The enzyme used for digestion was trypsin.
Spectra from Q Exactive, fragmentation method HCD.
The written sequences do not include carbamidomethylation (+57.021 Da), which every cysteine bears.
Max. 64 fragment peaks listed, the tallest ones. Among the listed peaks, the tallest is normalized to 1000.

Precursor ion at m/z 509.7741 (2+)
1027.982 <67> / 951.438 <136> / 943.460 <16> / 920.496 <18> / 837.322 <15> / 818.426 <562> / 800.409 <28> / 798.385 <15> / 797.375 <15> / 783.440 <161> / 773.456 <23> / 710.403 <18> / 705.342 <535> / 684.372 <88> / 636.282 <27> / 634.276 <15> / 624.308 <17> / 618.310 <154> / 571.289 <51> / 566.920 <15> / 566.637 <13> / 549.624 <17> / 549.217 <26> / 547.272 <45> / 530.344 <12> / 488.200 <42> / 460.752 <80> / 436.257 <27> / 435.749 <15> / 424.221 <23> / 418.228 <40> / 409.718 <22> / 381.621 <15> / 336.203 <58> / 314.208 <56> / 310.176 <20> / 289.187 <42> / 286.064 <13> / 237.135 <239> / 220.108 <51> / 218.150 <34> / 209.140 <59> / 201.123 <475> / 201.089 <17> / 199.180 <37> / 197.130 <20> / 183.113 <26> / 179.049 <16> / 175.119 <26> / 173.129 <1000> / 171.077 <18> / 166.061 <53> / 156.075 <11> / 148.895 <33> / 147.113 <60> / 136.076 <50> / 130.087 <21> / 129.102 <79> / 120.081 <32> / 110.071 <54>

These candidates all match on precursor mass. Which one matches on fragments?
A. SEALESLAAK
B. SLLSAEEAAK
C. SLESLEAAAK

Answer: B (SLLSAEEAAK). Series b and y, matched ions: 3 for A, 11 for B and 6 for C.

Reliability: confident, 99%
Peak annotations: 147.113 -> y1 | 218.150 -> y2 | 289.187 -> y3 | 418.228 -> y4 | 547.272 -> y5 | 618.310 -> y6 | 705.342 -> y7 | 818.426 -> y8 | 409.718 -> y8++ | 201.123 -> b2 | 314.208 -> b3 | 129.102 -> y1-H2O | 130.087 -> y1-NH3 | 800.409 -> y8-H2O | 183.113 -> b2-H2O | 173.129 -> a2 | 201.089 -> internal-AE